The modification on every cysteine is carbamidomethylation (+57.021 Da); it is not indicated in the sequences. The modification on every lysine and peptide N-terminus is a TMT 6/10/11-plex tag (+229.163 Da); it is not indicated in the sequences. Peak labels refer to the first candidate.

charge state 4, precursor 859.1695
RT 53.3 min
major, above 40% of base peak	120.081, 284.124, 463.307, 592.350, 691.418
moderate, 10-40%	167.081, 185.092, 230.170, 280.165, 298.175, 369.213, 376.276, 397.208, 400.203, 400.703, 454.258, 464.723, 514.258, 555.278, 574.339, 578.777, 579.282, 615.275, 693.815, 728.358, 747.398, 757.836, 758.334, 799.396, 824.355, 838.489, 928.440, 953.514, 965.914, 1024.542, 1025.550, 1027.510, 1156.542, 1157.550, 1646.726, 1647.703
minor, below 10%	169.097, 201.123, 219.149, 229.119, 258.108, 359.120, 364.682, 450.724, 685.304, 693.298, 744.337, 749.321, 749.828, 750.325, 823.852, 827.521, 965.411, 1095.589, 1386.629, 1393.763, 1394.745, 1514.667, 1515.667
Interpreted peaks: none
First choice: unidentified

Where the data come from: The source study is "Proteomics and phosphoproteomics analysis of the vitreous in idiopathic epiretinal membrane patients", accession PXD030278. The sample was sourced from Homo sapiens. The sample: material: vitreous humor. Digestion was done with trypsin. Setup: Orbitrap Exploris 480, HCD.